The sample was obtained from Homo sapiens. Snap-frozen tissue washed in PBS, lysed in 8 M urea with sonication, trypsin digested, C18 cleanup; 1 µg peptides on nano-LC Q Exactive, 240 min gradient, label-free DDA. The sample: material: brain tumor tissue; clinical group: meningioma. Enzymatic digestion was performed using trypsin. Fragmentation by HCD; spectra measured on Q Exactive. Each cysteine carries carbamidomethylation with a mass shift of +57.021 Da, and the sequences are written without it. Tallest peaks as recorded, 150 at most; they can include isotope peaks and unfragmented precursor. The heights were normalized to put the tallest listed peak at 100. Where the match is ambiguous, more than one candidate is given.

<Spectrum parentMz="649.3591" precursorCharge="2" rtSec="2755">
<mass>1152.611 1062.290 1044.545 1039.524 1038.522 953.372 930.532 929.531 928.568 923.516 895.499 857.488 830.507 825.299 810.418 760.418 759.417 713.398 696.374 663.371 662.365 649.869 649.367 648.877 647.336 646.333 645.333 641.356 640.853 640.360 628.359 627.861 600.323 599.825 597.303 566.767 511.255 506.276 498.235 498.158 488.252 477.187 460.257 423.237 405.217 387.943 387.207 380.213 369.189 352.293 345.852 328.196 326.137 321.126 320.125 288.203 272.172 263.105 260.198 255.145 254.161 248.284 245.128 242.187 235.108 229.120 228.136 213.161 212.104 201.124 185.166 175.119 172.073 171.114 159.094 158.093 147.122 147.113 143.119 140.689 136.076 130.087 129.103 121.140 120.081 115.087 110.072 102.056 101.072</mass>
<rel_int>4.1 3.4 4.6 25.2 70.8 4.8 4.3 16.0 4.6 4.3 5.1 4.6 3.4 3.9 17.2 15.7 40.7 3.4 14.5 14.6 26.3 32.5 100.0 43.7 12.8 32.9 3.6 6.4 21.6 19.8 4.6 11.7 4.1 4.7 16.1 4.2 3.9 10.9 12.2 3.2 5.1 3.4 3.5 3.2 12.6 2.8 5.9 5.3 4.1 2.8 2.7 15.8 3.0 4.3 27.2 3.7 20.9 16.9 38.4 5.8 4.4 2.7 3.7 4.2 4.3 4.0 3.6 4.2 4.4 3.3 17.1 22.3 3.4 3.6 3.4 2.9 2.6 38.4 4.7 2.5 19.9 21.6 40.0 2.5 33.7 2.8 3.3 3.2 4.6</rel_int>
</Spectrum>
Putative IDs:
1. RPEDVVNLDLK - high
Molecular formula: C56H96N16O19 | Mass error: -0.1 ppm | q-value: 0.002 | Protein: Beta-parvin (PARVB, Q9HBI1) | Residues: 337-347 | Protein's organism: Homo sapiens | Neutral mass: 1296.704 Da | Termini: one end was not made by the enzyme | Stretches of unproven order: R1-P2, E3-D4
Annotated peaks:
- 102.056: imm(E)
- 129.103: y1-H2O
- 130.087: y1-NH3
- 147.113: y1
- 242.187: y2-H2O
- 254.161: b2
- 260.198: y2
- 498.235: b4
- 511.255: b9-NH3²⁺
- 597.303: b5
- 640.360: precursor-H2O²⁺
- 640.853: precursor-NH3²⁺
- 641.356: precursor-NH3²⁺ M+1
- 649.367: precursor²⁺
- 649.869: precursor²⁺ M+1
- 696.374: b6
- 810.418: b7
- 895.499: a8
- 923.516: b8
- 1038.522: b9
- 1039.524: b9 M+1
- 1044.545: y9